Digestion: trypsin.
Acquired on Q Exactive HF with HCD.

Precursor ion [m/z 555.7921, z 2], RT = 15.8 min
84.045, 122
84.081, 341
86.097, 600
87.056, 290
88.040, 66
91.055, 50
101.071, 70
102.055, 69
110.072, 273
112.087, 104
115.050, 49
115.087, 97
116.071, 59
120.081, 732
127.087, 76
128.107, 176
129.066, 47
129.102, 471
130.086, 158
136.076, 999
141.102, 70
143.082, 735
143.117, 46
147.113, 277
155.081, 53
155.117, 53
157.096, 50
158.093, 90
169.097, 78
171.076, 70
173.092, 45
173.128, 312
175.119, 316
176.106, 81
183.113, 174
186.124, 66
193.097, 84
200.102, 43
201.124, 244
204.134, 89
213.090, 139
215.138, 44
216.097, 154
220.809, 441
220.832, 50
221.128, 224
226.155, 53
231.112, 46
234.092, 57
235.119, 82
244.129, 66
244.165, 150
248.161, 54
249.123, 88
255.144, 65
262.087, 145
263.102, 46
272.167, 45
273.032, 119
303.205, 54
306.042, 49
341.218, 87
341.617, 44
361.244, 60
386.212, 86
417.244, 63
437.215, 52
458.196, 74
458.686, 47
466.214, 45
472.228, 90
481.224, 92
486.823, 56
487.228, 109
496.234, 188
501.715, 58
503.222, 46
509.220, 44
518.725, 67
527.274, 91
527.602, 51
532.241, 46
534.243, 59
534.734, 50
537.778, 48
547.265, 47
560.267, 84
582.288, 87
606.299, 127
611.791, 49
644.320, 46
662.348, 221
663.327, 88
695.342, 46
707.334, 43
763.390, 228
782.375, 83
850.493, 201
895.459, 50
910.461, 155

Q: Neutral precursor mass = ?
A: In daltons, 1109.570, from (m/z − 1.00728) × 2.

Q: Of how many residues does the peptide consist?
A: It has 11 residues.

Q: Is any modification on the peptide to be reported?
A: No modifications to list.

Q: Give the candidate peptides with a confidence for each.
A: VTFTGSTNVGK 99%

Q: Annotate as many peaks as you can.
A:
imm(K-NH3)	84.08
imm(N)	87.06
imm(F)	120.08
y1-H2O	129.10
y1-NH3	130.09
y1	147.11
a2	173.13
b2-H2O	183.11
y2-H2O	186.12
b2	201.12
y2	204.13
y3	303.21
y4	417.24
y7	662.35
y8	763.39
y9	910.46

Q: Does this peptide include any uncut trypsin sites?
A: No, none.